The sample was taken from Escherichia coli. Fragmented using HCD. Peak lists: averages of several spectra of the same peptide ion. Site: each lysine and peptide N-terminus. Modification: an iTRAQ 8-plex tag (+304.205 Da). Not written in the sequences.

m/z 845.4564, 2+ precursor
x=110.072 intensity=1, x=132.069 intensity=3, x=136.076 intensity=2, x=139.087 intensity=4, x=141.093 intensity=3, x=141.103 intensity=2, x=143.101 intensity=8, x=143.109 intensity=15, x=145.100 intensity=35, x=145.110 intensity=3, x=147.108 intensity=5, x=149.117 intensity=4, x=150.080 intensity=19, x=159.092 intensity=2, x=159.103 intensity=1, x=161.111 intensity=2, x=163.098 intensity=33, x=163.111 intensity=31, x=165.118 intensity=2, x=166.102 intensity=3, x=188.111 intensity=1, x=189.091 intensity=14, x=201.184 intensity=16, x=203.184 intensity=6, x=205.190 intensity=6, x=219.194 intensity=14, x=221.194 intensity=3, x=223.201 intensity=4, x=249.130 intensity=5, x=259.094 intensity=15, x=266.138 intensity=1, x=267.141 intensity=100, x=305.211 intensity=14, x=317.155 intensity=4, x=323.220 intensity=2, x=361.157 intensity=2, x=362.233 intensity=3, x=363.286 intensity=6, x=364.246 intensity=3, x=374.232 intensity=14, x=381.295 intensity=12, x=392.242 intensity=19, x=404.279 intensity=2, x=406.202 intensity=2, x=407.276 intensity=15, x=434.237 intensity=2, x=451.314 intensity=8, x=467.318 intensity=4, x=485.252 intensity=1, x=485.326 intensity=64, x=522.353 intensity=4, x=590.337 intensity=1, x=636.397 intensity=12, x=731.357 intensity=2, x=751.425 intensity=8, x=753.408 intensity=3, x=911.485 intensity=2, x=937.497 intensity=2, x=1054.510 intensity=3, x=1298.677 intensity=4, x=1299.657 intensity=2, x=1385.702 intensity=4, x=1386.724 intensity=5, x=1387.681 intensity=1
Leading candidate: SPTYWN(+0.98)NAK (good)
Elemental formula: C63[13C]14H116N18[15N]2O22
Monoisotopic mass: 1688.8983 Da
Bond coverage: 7 of 8
From protein: Periplasmic oligopeptide-binding protein OppA (oppA, P23843)
Taxon: Escherichia coli
Residues the ladder does not order: P2-T3
Peaks accounted for: 136.076 Imm-Y, 159.092 Imm-W, 305.211 cleaved tag, 364.246 a1, 392.242 b1, 451.314 y1, 522.353 y2, 590.337 b3, 636.397 y3, 751.425 y4, 753.408 b4, 937.497 y5, 1054.510 b6, 1298.677 y8